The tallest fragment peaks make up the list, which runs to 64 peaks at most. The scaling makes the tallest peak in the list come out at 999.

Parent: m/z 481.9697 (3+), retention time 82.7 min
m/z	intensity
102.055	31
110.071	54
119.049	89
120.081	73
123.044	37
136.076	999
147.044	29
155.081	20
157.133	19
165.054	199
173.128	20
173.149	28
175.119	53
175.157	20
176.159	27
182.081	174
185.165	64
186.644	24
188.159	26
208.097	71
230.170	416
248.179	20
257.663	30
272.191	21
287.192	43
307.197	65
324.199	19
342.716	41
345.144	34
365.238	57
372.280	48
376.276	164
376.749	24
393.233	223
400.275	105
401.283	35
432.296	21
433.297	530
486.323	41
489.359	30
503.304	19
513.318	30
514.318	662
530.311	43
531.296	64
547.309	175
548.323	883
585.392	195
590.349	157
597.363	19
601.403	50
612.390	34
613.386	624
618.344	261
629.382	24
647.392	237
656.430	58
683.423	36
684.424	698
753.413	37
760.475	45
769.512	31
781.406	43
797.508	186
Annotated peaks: y1 = 376.276; y2 = 433.297; y3 = 548.323; y4 = 647.392; y4(2+) = 324.199; y5 = 760.475; b1 = 287.192; b2 = 400.275; b3 = 514.318; b4 = 613.386; b5 = 684.424; b6 = 797.508; y3-18 = 530.311; y3-17 = 531.296; y4-18 = 629.382; a2 = 372.280; a3 = 486.323; a4 = 585.392; a5 = 656.430; a6 = 769.512; tag ion = 230.170
Best candidate: (+229.16)-GINVALVN(+0.98)GK(+229.16) (prob. 0.99)
Chemical formula: C59[13C]8H116N14[15N]2O18 | Monoisotopic mass: 1442.8863 Da | Error: +0.7 ppm | Intensity explained: 59% | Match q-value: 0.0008 | Order taken from the database: none

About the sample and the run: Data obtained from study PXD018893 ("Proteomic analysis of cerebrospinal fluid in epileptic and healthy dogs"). The material is from Canis lupus familiaris. Experimental condition: material: cerebrospinal fluid. The digestion used trypsin. Recorded on Q Exactive Plus.